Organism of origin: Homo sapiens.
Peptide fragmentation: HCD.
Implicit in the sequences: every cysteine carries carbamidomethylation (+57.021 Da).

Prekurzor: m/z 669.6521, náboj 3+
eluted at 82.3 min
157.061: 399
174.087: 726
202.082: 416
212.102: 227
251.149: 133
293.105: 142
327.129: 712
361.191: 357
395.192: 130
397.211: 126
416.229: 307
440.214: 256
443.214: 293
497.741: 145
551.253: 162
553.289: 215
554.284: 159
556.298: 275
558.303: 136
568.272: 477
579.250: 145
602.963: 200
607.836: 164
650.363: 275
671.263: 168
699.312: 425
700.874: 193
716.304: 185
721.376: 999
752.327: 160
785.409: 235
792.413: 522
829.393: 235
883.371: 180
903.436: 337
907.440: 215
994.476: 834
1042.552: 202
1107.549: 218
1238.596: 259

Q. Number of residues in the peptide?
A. 18 residues long.

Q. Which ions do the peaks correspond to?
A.
416.23  y3
553.29  y4
721.38  y6
361.19  y6++
792.41  y7
907.44  y8
994.48  y9
497.74  y9++
1107.55  y10
554.28  y10++
1238.60  y11
903.44  y16++
202.08  b2
752.33  b7-NH3
883.37  b8-NH3
174.09  a2
212.10  internal-PN
251.15  internal-HL
327.13  internal-PND
440.21  internal-PNDL
443.21  internal-PAHH
556.30  internal-PAHHL
568.27  internal-PNDLQ
699.31  internal-PNDLQM

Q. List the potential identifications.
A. NSPNDLQMLSDAPAHHLF 99%

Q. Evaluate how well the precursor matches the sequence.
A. m/z calculated: 669.6511. Resulting error: +1.4 ppm.

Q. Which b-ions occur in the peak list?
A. b2.

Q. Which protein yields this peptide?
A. RNA cytidine acetyltransferase (NAT10, Q9H0A0), residues 540 to 557.